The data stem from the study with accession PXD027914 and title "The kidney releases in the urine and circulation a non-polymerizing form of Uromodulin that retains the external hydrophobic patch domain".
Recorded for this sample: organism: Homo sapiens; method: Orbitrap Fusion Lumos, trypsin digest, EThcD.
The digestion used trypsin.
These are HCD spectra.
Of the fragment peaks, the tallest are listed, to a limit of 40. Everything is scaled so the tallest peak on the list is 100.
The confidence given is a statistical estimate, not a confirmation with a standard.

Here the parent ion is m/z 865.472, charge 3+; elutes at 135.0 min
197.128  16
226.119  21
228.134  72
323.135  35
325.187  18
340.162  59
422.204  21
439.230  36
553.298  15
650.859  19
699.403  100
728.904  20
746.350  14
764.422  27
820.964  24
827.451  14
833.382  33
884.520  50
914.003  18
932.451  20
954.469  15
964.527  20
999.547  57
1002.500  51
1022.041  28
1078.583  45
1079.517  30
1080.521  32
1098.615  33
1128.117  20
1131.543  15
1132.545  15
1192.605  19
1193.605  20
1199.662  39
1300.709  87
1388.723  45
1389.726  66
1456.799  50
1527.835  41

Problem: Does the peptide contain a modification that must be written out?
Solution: No.

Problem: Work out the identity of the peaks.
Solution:
226.119  int. PQ
228.134  int. QV
323.135  b3-17
325.187  int. PQV
340.162  b3
422.204  b4-17
439.230  b4
553.298  int. PQVLD
650.859  y13^2
699.403  y7
728.904  y15^2
764.422  y16^2
820.964  y17^2
827.451  y24^3
884.520  y9
914.003  y18^2
954.469  b8
964.527  y19^2
999.547  y10
1022.041  y20^2
1078.583  y21^2
1098.615  y11
1128.117  y22^2
1199.662  y12
1300.709  y13
1456.799  y15
1527.835  y16

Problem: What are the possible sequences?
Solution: NPQVLDTWLAGVTTVDGKPGLDAVK [90%]